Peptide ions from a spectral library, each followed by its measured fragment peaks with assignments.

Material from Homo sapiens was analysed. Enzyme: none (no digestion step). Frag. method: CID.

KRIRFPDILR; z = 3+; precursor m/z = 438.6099
- Masse 129.10 Int. 7
- Masse 151.13 Int. 9
- Masse 166.09 Int. 10
- Masse 175.12 Int. 22 <y1>
- Masse 178.25 Int. 10
- Masse 194.14 Int. 7
- Masse 260.20 Int. 7
- Masse 269.19 Int. 6 <b4-NH3(2+)>
- Masse 277.70 Int. 10 <b4(2+)>
- Masse 287.15 Int. 6
- Masse 293.11 Int. 7
- Masse 295.66 Int. 30
- Masse 307.19 Int. 11 <y5(2+)>
- Masse 328.72 Int. 8
- Masse 336.74 Int. 13
- Masse 337.23 Int. 14
- Masse 348.21 Int. 10
- Masse 351.23 Int. 11 <b5(2+)>
- Masse 371.20 Int. 6
- Masse 393.23 Int. 8
- Masse 395.91 Int. 13 <y9(3+)>
- Masse 400.22 Int. 8
- Masse 401.29 Int. 77 <y3>
- Masse 408.74 Int. 21
- Masse 412.53 Int. 17
- Masse 421.20 Int. 6
- Masse 421.59 Int. 8
- Masse 421.74 Int. 6
- Masse 422.88 Int. 7
- Masse 423.21 Int. 7
- Masse 424.24 Int. 6
- Masse 427.26 Int. 25
- Masse 448.76 Int. 37 <b7-NH3(2+)>
- Masse 457.27 Int. 100 <b7(2+)>
- Masse 505.52 Int. 10
- Masse 505.77 Int. 11
- Masse 513.81 Int. 20 <b8(2+)>
- Masse 515.31 Int. 17 <y8(2+)>
- Masse 520.34 Int. 8
- Masse 524.29 Int. 8
- Masse 524.78 Int. 9
- Masse 526.29 Int. 6
- Masse 527.73 Int. 30
- Masse 535.31 Int. 9
- Masse 545.31 Int. 13
- Masse 556.36 Int. 15
- Masse 561.84 Int. 6 <b9-NH3(2+)>
- Masse 570.36 Int. 33 <b9(2+)>
- Masse 573.82 Int. 23
- Masse 574.28 Int. 11
- Masse 574.33 Int. 17
- Masse 574.77 Int. 8
- Masse 579.36 Int. 12
- Masse 584.85 Int. 7 <y9-NH3(2+)>
- Masse 585.37 Int. 6
- Masse 591.34 Int. 6
- Masse 595.33 Int. 6
- Masse 605.37 Int. 13
- Masse 613.37 Int. 36 <y5>
- Masse 667.41 Int. 7
- Masse 679.36 Int. 10
- Masse 731.41 Int. 6
- Masse 748.44 Int. 12
- Masse 760.44 Int. 8 <y6>
How sure: very strong, 99%

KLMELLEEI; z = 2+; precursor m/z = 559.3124
- Masse 151.13 Int. 3
- Masse 178.25 Int. 2
- Masse 187.09 Int. 2
- Masse 197.13 Int. 9
- Masse 241.08 Int. 3 <int. EE-H2O>
- Masse 242.19 Int. 2 <b2>
- Masse 243.13 Int. 28 <y2-H2O>
- Masse 253.12 Int. 3
- Masse 259.09 Int. 4 <int. EE>
- Masse 261.14 Int. 12 <y2>
- Masse 272.18 Int. 4
- Masse 288.20 Int. 3
- Masse 300.17 Int. 13
- Masse 354.17 Int. 3
- Masse 355.22 Int. 2 <b3-H2O>
- Masse 372.18 Int. 25 <y3-H2O>
- Masse 373.23 Int. 11 <b3>
- Masse 387.19 Int. 2
- Masse 389.25 Int. 8
- Masse 390.19 Int. 25 <y3>
- Masse 415.20 Int. 12
- Masse 429.24 Int. 3 <b7(2+)>
- Masse 479.28 Int. 5
- Masse 479.77 Int. 5
- Masse 484.27 Int. 11
- Masse 484.71 Int. 2
- Masse 485.21 Int. 3
- Masse 485.26 Int. 10 <y4-H2O>
- Masse 493.28 Int. 46
- Masse 493.72 Int. 2
- Masse 493.77 Int. 36 <b8(2+)>
- Masse 500.29 Int. 3
- Masse 502.27 Int. 19 <b4>
- Masse 502.33 Int. 9
- Masse 503.27 Int. 33 <y4>
- Masse 520.24 Int. 2
- Masse 528.28 Int. 7
- Masse 536.31 Int. 12
- Masse 536.74 Int. 2
- Masse 541.27 Int. 3
- Masse 578.58 Int. 2
- Masse 589.37 Int. 18
- Masse 597.29 Int. 2
- Masse 597.35 Int. 3 <b5-H2O>
- Masse 600.34 Int. 3
- Masse 614.30 Int. 2
- Masse 615.35 Int. 49 <b5>
- Masse 702.45 Int. 7
- Masse 710.39 Int. 2
- Masse 727.38 Int. 2 <y6-H2O>
- Masse 728.44 Int. 89 <b6>
- Masse 745.40 Int. 14 <y6>
- Masse 799.47 Int. 3
- Masse 817.48 Int. 37
- Masse 857.48 Int. 81 <b7>
- Masse 865.45 Int. 4
- Masse 872.46 Int. 2
- Masse 873.44 Int. 2
- Masse 876.44 Int. 5 <y7>
- Masse 952.48 Int. 6
- Masse 971.51 Int. 4 <y8-H2O>
- Masse 985.55 Int. 3
- Masse 986.43 Int. 7
- Masse 986.52 Int. 100 <b8>
How sure: very strong, 99%

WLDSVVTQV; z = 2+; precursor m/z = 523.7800
- Masse 151.14 Int. 4
- Masse 178.25 Int. 3
- Masse 195.08 Int. 1
- Masse 212.10 Int. 1 <int. TQ-H2O>
- Masse 228.13 Int. 2 <y2-H2O>
- Masse 229.12 Int. 2 <y2-NH3>
- Masse 230.11 Int. 11 <int. TQ>
- Masse 233.16 Int. 4
- Masse 246.14 Int. 4 <y2>
- Masse 261.16 Int. 4
- Masse 283.05 Int. 1
- Masse 301.06 Int. 2
- Masse 329.18 Int. 3 <y3-H2O>
- Masse 330.17 Int. 5 <y3-NH3>
- Masse 344.18 Int. 2
- Masse 347.19 Int. 78 <y3>
- Masse 357.21 Int. 3
- Masse 375.24 Int. 2
- Masse 392.20 Int. 1
- Masse 415.20 Int. 3 <b3>
- Masse 424.25 Int. 4
- Masse 428.25 Int. 1 <y4-H2O>
- Masse 443.25 Int. 2
- Masse 446.26 Int. 29 <y4>
- Masse 450.16 Int. 2
- Masse 451.77 Int. 1
- Masse 456.23 Int. 5
- Masse 457.75 Int. 1
- Masse 458.77 Int. 2
- Masse 462.32 Int. 19
- Masse 465.24 Int. 2
- Masse 465.77 Int. 1
- Masse 489.14 Int. 3
- Masse 500.78 Int. 3
- Masse 501.24 Int. 2
- Masse 502.23 Int. 1 <b4>
- Masse 505.27 Int. 3
- Masse 505.36 Int. 2
- Masse 506.26 Int. 8
- Masse 506.31 Int. 4
- Masse 507.11 Int. 3
- Masse 508.22 Int. 4
- Masse 545.34 Int. 5
- Masse 548.25 Int. 1
- Masse 583.29 Int. 6 <b5-H2O>
- Masse 601.30 Int. 26 <b5>
- Masse 603.35 Int. 2
- Masse 674.38 Int. 3
- Masse 682.36 Int. 10 <b6-H2O>
- Masse 689.38 Int. 2
- Masse 700.31 Int. 1
- Masse 700.37 Int. 100 <b6>
- Masse 702.42 Int. 2
- Masse 729.38 Int. 1 <y7-H2O>
- Masse 758.46 Int. 3
- Masse 783.40 Int. 3 <b7-H2O>
- Masse 786.47 Int. 1
- Masse 787.47 Int. 8
- Masse 801.41 Int. 7 <b7>
- Masse 829.49 Int. 3
- Masse 831.39 Int. 1
- Masse 881.47 Int. 2
- Masse 911.46 Int. 3 <b8-H2O>
- Masse 929.47 Int. 18 <b8>
How sure: very strong, 99%